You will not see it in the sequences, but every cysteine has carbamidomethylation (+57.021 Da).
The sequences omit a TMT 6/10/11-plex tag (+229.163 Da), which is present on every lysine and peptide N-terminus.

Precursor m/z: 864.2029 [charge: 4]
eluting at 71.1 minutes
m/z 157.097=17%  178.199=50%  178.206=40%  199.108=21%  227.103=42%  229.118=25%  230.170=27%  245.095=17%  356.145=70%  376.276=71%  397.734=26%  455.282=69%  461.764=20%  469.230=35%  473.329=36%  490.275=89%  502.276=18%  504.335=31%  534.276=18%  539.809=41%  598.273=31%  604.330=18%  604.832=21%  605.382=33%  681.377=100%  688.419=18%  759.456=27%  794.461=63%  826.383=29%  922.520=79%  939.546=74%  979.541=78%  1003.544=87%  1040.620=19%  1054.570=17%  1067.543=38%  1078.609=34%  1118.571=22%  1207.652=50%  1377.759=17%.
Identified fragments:
| m/z | ion |
|---|---|
| 157.097 | GV internal |
| 199.108 | PE-CO internal |
| 227.103 | PE internal |
| 229.118 | VE internal |
| 230.170 | cleaved tag |
| 245.095 | PM[+15.9949] internal |
| 356.145 | PEE internal |
| 376.276 | y1 |
| 455.282 | b3 |
| 469.230 | PEEL internal |
| 502.276 | y7-CH4SO 2+ |
| 504.335 | y2 |
| 534.276 | y7 2+ |
| 598.273 | PEELE internal |
| 605.382 | y3 |
| 681.377 | b5 |
| 688.419 | y4-CH4SO |
| 759.456 | y5-CH4SO |
| 794.461 | b6 |
| 922.520 | b7 |
| 979.541 | b8 |
| 1003.544 | y7-CH4SO |
| 1067.543 | y7 |
| 1078.609 | b9 |
| 1118.571 | y8-CH4SO |
| 1207.652 | b10 |
| 1377.759 | b12 |
Ranked matches: {"GPAPELQGVEVALAPEELELDPM[+15.9949]AM[+15.9949]TQK": "90%"}
Modifications: oxidation on M23 and oxidation on M25 | Molecular formula: C145[13C]8H251N33[15N]2O50S2 | Bond coverage: 12 of 27 | Species: Mus musculus | Precursor neutral mass: 3452.782 Da | Stretches of unproven order: G1-A3, P4-E5, V11-A12, L13-D21, P22-M25

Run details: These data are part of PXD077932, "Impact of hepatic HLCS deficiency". Organism: Mus musculus. Experimental condition: run type: fraction series; material: liver; genotype: Hlcs floxed; time: 24 h fasted; tmt mix: eGFP-injected control and iCre-injected Hlcs liver knockout; fraction: 16. The protease here was trypsin. Acquired on Orbitrap Fusion Lumos with HCD.